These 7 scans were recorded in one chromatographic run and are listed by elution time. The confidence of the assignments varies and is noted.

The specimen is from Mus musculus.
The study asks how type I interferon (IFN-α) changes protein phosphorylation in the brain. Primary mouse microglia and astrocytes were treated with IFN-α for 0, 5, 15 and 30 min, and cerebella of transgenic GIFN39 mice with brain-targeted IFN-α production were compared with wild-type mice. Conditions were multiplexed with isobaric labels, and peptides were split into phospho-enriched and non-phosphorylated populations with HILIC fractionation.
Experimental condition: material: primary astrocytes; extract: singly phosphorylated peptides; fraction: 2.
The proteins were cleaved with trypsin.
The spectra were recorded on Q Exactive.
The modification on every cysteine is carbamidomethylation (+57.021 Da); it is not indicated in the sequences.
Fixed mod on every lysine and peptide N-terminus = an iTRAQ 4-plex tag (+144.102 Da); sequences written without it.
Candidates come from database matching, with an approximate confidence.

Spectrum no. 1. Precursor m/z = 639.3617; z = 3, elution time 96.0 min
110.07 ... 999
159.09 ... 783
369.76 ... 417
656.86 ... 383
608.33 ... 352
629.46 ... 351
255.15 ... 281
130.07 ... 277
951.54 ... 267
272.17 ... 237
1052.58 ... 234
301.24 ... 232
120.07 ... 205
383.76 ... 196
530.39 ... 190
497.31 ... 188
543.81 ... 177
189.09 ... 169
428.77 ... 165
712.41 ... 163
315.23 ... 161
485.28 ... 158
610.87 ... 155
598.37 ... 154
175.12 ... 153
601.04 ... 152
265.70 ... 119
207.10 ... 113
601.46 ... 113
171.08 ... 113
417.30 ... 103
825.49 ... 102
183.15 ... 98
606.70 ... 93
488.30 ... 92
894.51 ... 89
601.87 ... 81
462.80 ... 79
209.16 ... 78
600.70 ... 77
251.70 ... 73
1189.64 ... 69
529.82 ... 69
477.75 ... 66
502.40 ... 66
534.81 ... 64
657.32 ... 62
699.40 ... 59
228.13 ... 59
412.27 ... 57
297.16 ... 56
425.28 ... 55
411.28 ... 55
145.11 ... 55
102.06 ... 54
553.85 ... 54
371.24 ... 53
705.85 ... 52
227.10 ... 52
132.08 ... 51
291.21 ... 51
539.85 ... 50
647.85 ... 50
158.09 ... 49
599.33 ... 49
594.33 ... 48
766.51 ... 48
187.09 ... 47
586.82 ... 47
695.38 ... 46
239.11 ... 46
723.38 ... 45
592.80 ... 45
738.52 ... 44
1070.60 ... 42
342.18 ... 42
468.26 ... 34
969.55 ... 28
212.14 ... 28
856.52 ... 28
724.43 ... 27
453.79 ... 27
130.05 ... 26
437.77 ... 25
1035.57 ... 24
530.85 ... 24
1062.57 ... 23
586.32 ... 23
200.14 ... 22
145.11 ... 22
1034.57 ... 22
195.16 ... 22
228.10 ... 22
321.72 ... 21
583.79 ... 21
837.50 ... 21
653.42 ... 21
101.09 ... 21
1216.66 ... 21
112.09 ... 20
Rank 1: KLVHTGS(+79.97)LNINVPR, probability 0.65 or KLVHT(+79.97)GSLNINVPR, probability 0.35
Same sequence; the site is what is uncertain.
Taxon: Mus musculus
Peak annotations for the first candidate: 110.07 is Imm-H, 112.09 is Imm-R-NH3, 145.11 is tag ion, 158.09 is y1-NH3, 175.12 is y1, 200.14 is int(LN-CO), 209.16 is b1 2+, 228.13 is int(LN), 239.11 is int(HT), 255.15 is y2-NH3, 265.70 is b2 2+, 272.17 is y2, 315.23 is b3 2+, 342.18 is int(NIN), 371.24 is y3, 383.76 is b4 2+, 417.30 is b1, 425.28 is b5-H2O 2+, 453.79 is b6-H2O 2+, 462.80 is b6 2+, 468.26 is y4-NH3, 485.28 is y4, 497.31 is b7-H3PO4 2+, 502.40 is a2, 530.39 is b2, 553.85 is b8-H3PO4 2+, 598.37 is y5, 601.46 is a3, 606.70 is p-H3PO4 3+, 610.87 is b9-H3PO4 2+, 629.46 is b3, 695.38 is y6-NH3, 712.41 is y6, 724.43 is b11-H3PO4 2+, 738.52 is a4, 766.51 is b4, 825.49 is y7, 894.51 is y8-H3PO4, 951.54 is y9-H3PO4, 1052.58 is y10-H3PO4, 1189.64 is y11-H3PO4

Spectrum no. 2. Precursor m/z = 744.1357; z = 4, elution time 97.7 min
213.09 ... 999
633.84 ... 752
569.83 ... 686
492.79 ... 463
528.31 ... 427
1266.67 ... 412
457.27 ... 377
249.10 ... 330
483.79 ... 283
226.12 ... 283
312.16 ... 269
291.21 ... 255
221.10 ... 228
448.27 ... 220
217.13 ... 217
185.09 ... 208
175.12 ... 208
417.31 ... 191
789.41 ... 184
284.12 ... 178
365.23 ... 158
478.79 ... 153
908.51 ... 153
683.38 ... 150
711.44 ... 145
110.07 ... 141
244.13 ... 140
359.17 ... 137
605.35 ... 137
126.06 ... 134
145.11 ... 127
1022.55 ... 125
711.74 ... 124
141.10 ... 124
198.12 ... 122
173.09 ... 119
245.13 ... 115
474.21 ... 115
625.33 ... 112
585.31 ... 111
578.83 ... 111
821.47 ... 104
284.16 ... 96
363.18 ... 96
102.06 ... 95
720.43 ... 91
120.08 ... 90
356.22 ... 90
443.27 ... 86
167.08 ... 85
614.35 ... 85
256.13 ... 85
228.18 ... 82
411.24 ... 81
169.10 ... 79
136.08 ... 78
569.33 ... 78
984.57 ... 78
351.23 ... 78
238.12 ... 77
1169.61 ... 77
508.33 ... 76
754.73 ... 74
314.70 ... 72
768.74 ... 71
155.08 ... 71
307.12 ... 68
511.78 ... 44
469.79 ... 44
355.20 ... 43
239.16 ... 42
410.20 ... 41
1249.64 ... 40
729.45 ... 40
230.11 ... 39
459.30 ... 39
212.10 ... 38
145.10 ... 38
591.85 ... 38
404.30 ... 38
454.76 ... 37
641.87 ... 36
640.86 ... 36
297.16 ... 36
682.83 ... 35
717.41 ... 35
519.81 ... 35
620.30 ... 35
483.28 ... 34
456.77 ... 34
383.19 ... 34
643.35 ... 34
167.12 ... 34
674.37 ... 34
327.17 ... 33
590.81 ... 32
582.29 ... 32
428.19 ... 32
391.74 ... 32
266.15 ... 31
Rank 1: KPNTPSAATAAPDVPFNSTGS(+79.97)FKR, probability 0.85 or KPNTPSAATAAPDVPFNST(+79.97)GSFKR, probability 0.10
Same sequence; the site is what is uncertain.
Monoisotopic mass: 2972.5123 Da | Taxon: Mus musculus
Peak annotations for the first candidate: 120.08 is Imm-F, 141.10 is int(AP-CO), 145.10 is int(AT-CO), 145.11 is tag ion, 155.08 is int(AT-H2O), 167.08 is int(PS-H2O), 169.10 is int(AP), 173.09 is int(AT), 175.12 is y1, 185.09 is int(PS), 212.10 is int(PN), 213.09 is int(PD), 217.13 is int(PF-CO), 226.12 is int(AAT-H2O), 230.11 is int(SAA), 238.12 is int(PSA-H2O), 244.13 is int(AAT), 245.13 is int(PF), 256.13 is int(PSA), 284.12 is int(APD), 312.16 is int(PDV), 314.70 is b3 2+, 327.17 is int(PSAA), 356.22 is b4-H2O 2+, 359.17 is int(PFN), 365.23 is b4 2+, 383.19 is int(APDV), 410.20 is int(PNTP), 411.24 is y6-H3PO4 2+, 417.31 is b1, 448.27 is b6-H2O 2+, 454.76 is y7-H3PO4 2+, 457.27 is b6 2+, 483.79 is b7-H2O 2+, 492.79 is b7 2+, 511.78 is y8-H3PO4 2+, 528.31 is b8 2+, 569.83 is b9-H2O 2+, 578.83 is b9 2+, 585.31 is y9-H3PO4 2+, 605.35 is b10-H2O 2+, 614.35 is b10 2+, 633.84 is y10-H3PO4 2+, 640.86 is b11-H2O 2+, 682.83 is y10 2+, 683.38 is y11-H3PO4 2+, 711.44 is b4-H2O, 720.43 is y5-H3PO4, 729.45 is b4, 789.41 is y13-H3PO4 2+, 821.47 is y6-H3PO4, 908.51 is y7-H3PO4, 984.57 is b7, 1022.55 is y8-H3PO4, 1169.61 is y9-H3PO4, 1266.67 is y10-H3PO4

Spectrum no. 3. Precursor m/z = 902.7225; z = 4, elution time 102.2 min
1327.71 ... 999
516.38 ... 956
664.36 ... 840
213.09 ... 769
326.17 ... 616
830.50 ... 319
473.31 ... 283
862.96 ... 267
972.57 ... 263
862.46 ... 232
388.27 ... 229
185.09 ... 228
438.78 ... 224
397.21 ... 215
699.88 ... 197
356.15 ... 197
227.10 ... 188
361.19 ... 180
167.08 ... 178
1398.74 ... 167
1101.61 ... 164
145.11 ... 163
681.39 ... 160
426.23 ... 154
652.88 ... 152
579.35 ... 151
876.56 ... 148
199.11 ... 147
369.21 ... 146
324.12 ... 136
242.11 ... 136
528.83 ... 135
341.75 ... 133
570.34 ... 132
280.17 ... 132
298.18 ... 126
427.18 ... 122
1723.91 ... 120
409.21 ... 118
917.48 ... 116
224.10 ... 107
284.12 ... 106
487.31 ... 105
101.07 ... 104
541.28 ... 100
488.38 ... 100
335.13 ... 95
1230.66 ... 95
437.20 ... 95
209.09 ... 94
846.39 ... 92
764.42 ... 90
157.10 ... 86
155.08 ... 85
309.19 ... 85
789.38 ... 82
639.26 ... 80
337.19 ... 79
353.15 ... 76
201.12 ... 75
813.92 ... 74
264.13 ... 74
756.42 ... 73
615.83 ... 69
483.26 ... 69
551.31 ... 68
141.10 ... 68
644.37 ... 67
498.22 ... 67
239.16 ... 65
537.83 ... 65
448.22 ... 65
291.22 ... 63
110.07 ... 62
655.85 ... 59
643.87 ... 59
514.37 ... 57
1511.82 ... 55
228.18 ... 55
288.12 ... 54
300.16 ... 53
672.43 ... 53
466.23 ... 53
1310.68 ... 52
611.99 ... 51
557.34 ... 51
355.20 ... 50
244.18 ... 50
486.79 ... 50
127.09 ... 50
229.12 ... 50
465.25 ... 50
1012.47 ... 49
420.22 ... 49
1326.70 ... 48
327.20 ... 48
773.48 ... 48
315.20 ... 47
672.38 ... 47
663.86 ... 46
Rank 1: VKPPPS(+79.97)PTTEGPSLQPDLAPEEAAGTQRPK, probability 0.99
Monoisotopic mass: 3606.8660 Da | Taxon: Mus musculus
Peak annotations: 101.07 is Imm-Q, 127.09 is int(GP-CO), 145.11 is tag ion, 155.08 is int(GP), 157.10 is int(PS-CO), 167.08 is int(PS-H2O), 185.09 is int(PS), 199.11 is int(PT), 201.12 is int(SL), 209.09 is int(PE-H2O), 213.09 is int(PD), 224.10 is int(GPS-H2O), 227.10 is int(PE), 229.12 is int(DL), 242.11 is int(GPS), 244.18 is b1, 280.17 is int(PSL-H2O), 284.12 is int(EGP), 288.12 is int(TEG), 291.22 is y1, 298.18 is int(PSL), 300.16 is int(PTT), 326.17 is int(PDL), 355.20 is int(GPSL), 356.15 is int(PEE), 388.27 is y2, 397.21 is int(PDLA), 426.23 is int(PSLQ), 427.18 is int(APEE), 438.78 is b6-H3PO4 2+, 486.79 is y8 2+, 487.31 is b7-H3PO4 2+, 488.38 is a2, 498.22 is int(PEEAA), 516.38 is b2, 537.83 is b8-H3PO4 2+, 551.31 is y9 2+, 615.83 is y10 2+, 652.88 is b10-H3PO4 2+, 655.85 is y11-NH3 2+, 664.36 is y11 2+, 672.43 is y4, 681.39 is b11-H3PO4 2+, 699.88 is y12 2+, 756.42 is y13 2+, 773.48 is y5, 830.50 is y6, 862.46 is y15 2+, 862.96 is y15 2+ M+1, 876.56 is b6-H3PO4, 917.48 is y16-H2O 2+, 972.57 is y8, 1101.61 is y9, 1230.66 is y10, 1310.68 is y11-NH3, 1327.71 is y11, 1398.74 is y12, 1511.82 is y13, 1723.91 is y15

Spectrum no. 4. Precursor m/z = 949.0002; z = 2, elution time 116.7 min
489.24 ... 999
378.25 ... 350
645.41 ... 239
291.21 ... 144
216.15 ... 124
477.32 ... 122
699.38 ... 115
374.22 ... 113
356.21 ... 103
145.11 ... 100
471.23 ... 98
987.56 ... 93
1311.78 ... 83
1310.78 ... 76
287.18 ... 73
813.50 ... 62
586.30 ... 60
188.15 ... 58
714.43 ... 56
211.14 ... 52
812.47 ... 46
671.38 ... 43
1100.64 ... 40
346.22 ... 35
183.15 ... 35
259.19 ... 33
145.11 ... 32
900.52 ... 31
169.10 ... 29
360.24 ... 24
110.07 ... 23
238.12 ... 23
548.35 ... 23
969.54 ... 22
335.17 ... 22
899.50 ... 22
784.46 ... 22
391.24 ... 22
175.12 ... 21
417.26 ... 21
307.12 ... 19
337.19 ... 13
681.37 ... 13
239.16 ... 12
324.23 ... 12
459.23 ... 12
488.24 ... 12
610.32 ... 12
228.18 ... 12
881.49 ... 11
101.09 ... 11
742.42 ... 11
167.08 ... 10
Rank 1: AASDPLLSSVS(+79.97)PAVSK, probability 0.98
Monoisotopic mass: 1895.9849 Da | Taxon: Mus musculus
Peak annotations: 145.11 is tag ion, 169.10 is int(PA), 183.15 is int(PL-CO), 188.15 is a1, 211.14 is int(PL), 216.15 is b1, 259.19 is a2, 287.18 is b2, 291.21 is y1, 324.23 is int(PLL), 346.22 is a3, 356.21 is b3-H2O, 360.24 is y2-H2O, 374.22 is b3, 378.25 is y2, 471.23 is b4-H2O, 477.32 is y3, 489.24 is b4, 548.35 is y4, 586.30 is b5, 645.41 is y5, 671.38 is a6, 681.37 is b6-H2O, 699.38 is b6, 714.43 is y6-H3PO4, 784.46 is a7, 812.47 is b7, 813.50 is y7-H3PO4, 881.49 is b8-H2O, 899.50 is b8, 900.52 is y8-H3PO4, 987.56 is y9-H3PO4, 1100.64 is y10-H3PO4, 1310.78 is y12-H3PO4, 1311.78 is y12-H3PO4 M+1

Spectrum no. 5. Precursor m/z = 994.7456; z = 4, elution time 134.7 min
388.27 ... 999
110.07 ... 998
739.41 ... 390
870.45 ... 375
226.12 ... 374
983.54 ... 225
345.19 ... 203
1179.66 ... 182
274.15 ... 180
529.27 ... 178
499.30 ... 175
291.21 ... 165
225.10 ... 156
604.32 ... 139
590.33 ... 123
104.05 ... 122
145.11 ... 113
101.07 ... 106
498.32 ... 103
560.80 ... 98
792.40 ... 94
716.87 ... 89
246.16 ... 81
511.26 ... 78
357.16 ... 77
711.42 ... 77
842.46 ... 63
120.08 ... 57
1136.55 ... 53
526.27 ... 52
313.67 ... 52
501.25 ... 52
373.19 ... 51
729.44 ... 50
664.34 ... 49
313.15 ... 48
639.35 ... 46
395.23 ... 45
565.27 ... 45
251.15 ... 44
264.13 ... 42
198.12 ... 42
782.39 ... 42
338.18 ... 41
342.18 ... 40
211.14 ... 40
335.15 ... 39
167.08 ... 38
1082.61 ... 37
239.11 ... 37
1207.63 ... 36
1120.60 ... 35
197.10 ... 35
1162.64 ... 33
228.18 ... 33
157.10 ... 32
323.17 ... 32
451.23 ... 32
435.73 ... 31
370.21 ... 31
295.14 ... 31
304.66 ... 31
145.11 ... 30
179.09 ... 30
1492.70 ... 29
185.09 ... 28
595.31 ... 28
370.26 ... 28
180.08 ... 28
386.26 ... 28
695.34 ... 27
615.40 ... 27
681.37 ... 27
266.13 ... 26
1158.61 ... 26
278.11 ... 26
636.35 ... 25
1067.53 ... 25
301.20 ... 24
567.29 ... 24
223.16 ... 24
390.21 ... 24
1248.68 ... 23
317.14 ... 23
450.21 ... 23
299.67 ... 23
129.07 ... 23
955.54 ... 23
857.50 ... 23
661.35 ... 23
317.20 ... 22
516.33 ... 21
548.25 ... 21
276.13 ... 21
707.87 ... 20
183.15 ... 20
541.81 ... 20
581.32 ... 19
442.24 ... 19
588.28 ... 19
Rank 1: EAPSPLMIHSPQMPQFQSLTHQS(+79.97)PPQQNVQPK, probability 0.75 or EAPSPLMIHSPQMPQFQS(+79.97)LTHQSPPQQNVQPK, probability 0.10 or EAPSPLMIHSPQMPQFQSLT(+79.97)HQSPPQQNVQPK, probability 0.10
Same sequence; the site is what is uncertain.
Taxon: Mus musculus
Peak annotations for the first candidate: 101.07 is Imm-Q, 104.05 is Imm-M, 110.07 is Imm-H, 120.08 is Imm-F, 145.11 is tag ion, 157.10 is int(PS-CO), 167.08 is int(PS-H2O), 183.15 is int(PL-CO), 185.09 is int(PS), 197.10 is int(HS-CO), 198.12 is int(PQ-CO), 211.14 is int(PL), 223.16 is int(IH-CO), 225.10 is int(HS), 226.12 is int(PQ), 239.11 is int(TH), 246.16 is a1, 251.15 is int(IH), 266.13 is int(HQ), 274.15 is b1, 276.13 is int(QF), 291.21 is y1, 295.14 is int(SPQ-H2O), 313.15 is int(SPQ), 317.20 is a2, 323.17 is int(PPQ), 338.18 is int(IHS), 342.18 is int(PLM), 345.19 is b2, 357.16 is int(PQM), 370.26 is y2-H2O, 373.19 is int(PQF), 388.27 is y2, 395.23 is int(PSPL), 442.24 is b3, 450.21 is int(HSPQ), 451.23 is int(PPQQ), 498.32 is y3-H2O, 499.30 is y3-NH3, 501.25 is int(PQFQ), 511.26 is b4-H2O, 516.33 is y3, 526.27 is int(PSPLM), 529.27 is b4, 541.81 is y8 2+, 560.80 is b9 2+, 565.27 is int(PPQQN), 567.29 is int(PQQNV), 588.28 is int(PQFQS), 590.33 is y9 2+, 595.31 is b10-H2O 2+, 604.32 is b10 2+, 615.40 is y4, 639.35 is int(PSPLMI), 664.34 is int(PPQQNV), 695.34 is int(PQQNVQ), 707.87 is b12-H2O 2+, 711.42 is a6, 716.87 is b12 2+, 729.44 is y5, 739.41 is b6, 782.39 is b13 2+, 842.46 is a7, 857.50 is y6, 870.45 is b7, 955.54 is a8, 983.54 is b8, 1067.53 is b18-NH3 2+, 1082.61 is y8, 1120.60 is b9, 1162.64 is y9-NH3, 1179.66 is y9, 1207.63 is b10, 1248.68 is y10-H3PO4

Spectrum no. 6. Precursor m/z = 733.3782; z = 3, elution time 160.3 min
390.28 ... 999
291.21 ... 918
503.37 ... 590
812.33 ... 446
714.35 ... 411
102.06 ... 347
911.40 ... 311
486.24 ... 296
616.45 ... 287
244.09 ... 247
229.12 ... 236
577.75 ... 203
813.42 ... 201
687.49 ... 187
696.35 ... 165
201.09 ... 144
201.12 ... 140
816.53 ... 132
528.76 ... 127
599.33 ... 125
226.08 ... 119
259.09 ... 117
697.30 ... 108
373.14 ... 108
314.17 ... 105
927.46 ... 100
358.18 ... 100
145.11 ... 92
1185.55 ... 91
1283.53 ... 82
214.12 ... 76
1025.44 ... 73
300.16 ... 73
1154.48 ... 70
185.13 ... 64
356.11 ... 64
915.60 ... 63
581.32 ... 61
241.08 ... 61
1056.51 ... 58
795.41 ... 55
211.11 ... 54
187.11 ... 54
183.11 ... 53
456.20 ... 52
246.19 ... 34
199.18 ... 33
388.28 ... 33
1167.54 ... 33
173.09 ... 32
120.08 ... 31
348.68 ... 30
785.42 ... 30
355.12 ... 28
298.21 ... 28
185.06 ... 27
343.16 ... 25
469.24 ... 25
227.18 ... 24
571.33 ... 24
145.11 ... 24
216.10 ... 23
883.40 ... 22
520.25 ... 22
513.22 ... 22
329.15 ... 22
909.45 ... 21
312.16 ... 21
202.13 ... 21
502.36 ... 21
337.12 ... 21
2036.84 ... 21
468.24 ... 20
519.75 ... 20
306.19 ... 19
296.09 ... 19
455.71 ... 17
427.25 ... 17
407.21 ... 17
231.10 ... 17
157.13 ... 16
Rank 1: GSS(+79.97)QLDVNEEVEALIVK, probability 0.75 or GS(+79.97)SQLDVNEEVEALIVK, probability 0.25
Same sequence; the site is what is uncertain.
Taxon: Mus musculus
Peak annotations for the first candidate: 102.06 is Imm-E, 145.11 is tag ion, 157.13 is int(AL-CO), 173.09 is int(EA-CO), 185.13 is int(AL), 199.18 is int(LI-CO), 201.09 is int(EA), 201.12 is int(LD-CO), 202.13 is b1, 214.12 is int(VN), 216.10 is int(NE-CO), 226.08 is int(NE-H2O), 227.18 is int(LI), 229.12 is int(LD), 231.10 is int(EE-CO), 241.08 is int(EE-H2O), 244.09 is int(NE), 259.09 is int(EE), 291.21 is y1, 298.21 is int(ALI), 300.16 is int(VEA), 314.17 is int(EAL), 329.15 is int(DVN), 343.16 is int(VNE), 355.12 is int(NEE-H2O), 358.18 is b3-H3PO4, 373.14 is int(NEE), 390.28 is y2, 427.25 is int(EALI), 486.24 is b4-H3PO4, 503.37 is y3, 599.33 is b5-H3PO4, 616.45 is y4, 687.49 is y5, 697.30 is b5, 714.35 is b6-H3PO4, 812.33 is b6, 813.42 is b7-H3PO4, 816.53 is y6, 911.40 is b7, 915.60 is y7, 927.46 is b8-H3PO4, 1025.44 is b8, 1056.51 is b9-H3PO4, 1154.48 is b9, 1185.55 is b10-H3PO4, 1283.53 is b10

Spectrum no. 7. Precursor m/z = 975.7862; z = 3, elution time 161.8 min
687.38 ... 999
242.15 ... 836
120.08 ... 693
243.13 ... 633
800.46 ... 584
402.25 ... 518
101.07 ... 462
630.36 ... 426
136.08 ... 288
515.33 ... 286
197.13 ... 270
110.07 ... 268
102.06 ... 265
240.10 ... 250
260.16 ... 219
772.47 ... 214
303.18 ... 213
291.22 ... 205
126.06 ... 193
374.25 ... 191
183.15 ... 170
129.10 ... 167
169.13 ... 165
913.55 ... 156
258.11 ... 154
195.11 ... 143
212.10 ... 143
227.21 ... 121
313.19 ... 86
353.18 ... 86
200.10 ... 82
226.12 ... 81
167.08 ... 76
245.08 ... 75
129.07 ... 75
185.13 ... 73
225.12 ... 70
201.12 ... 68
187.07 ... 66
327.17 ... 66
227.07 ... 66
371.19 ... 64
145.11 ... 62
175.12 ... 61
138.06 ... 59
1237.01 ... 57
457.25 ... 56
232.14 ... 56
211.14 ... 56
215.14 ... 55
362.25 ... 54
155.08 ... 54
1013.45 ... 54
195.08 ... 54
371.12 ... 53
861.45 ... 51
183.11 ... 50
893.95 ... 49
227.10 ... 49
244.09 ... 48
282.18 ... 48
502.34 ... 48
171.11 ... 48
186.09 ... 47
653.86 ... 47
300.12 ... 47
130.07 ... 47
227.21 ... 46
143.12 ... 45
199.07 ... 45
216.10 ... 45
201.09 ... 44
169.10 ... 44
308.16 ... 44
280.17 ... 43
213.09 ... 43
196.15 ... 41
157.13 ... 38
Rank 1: SAVLDGILEQLEDEDNS(+79.97)DGEQALQL, probability 0.90
Monoisotopic mass: 2924.3298 Da | Taxon: Mus musculus
Peak annotations: 101.07 is Imm-Q, 102.06 is Imm-E, 145.11 is tag ion, 232.14 is b1, 242.15 is y2-H2O, 243.13 is y2-NH3, 260.16 is y2, 303.18 is b2, 313.19 is int(QAL), 353.18 is int(LEQ-H2O), 371.19 is int(LEQ), 374.25 is a3, 402.25 is b3, 515.33 is b4, 630.36 is b5, 687.38 is b6, 772.47 is a7, 800.46 is b7, 913.55 is b8